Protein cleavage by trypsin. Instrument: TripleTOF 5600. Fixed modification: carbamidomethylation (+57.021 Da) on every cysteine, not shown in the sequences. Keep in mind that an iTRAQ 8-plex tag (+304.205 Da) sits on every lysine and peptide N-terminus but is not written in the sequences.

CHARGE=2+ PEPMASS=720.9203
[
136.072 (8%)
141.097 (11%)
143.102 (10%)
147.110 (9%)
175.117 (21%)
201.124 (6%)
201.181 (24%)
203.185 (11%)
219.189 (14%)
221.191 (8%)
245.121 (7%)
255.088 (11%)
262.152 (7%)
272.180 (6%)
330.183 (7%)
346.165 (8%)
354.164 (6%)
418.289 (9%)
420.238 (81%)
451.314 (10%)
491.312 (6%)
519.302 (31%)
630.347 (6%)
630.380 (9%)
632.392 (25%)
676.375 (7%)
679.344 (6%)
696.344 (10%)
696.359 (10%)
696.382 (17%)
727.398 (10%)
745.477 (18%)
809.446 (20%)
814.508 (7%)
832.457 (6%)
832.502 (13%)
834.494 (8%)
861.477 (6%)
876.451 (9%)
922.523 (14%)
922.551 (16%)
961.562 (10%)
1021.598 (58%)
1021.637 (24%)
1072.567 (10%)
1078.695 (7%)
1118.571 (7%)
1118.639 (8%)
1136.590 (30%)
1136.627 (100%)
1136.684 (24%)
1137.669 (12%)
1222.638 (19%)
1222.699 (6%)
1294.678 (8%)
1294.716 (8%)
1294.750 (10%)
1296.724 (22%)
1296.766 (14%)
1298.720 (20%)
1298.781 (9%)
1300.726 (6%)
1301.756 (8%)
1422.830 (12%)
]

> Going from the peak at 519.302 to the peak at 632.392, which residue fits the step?
The match is leucine or isoleucine (L/I): gap 113.090, residue mass 113.084.

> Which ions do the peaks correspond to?
y1 +R 175.12; y2 +S 262.15; y6 696.36; y7 +L 809.45; y8 +L 922.52; y9 +V 1021.60; b1 +D 420.24; b2 +V 519.30; b3 +L 632.39; b4 +L 745.48; b5 +S 832.50; y2-NH3 245.12; y3-NH3 346.17; y6-NH3 679.34; b5-H2O 814.51; b6-H2O 961.56; a2 491.31

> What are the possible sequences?
1. DVLLSFVTSR	99%

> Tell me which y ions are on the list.
y1, y2, y6, y7, y8 and y9.

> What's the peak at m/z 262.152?
The signal at m/z 262.152 is annotated y2: the last 2 residues (SR), charge 1+.